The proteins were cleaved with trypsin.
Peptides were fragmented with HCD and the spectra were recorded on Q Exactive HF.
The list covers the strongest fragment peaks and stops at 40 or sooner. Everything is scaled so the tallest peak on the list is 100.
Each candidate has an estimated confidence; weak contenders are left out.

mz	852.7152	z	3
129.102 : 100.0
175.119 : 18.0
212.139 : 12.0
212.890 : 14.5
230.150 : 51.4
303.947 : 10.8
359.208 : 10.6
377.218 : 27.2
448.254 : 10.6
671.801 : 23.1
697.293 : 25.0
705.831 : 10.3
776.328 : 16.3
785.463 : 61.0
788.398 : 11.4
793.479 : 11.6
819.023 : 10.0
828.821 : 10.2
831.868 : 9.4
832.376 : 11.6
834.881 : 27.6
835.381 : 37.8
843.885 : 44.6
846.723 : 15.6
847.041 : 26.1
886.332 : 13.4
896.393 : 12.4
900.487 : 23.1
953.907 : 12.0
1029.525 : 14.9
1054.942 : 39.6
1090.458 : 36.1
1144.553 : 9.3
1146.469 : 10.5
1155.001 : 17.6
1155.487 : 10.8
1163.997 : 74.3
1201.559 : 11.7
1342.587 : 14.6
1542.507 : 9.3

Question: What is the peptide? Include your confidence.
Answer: TKFASDDEHDEHDEN(+0.98)GATGPVKR, very strong

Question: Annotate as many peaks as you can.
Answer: 175.12 y1, 212.14 b2-H2O, 230.15 b2, 359.21 b3-H2O, 377.22 b3, 448.25 b4, 705.83 y13++, 776.33 y21+++, 785.46 y8, 819.02 y22+++, 828.82 b14++, 831.87 y15++, 832.38 y15++ isotope, 847.04 precursor-NH3+++, 886.33 b15++, 896.39 y16++, 900.49 y9, 953.91 y17++, 1029.53 y10, 1054.94 y19++, 1090.46 y20++, 1144.55 y11, 1146.47 b10, 1155.00 y21-H2O++, 1155.49 y21-NH3++, 1164.00 y21++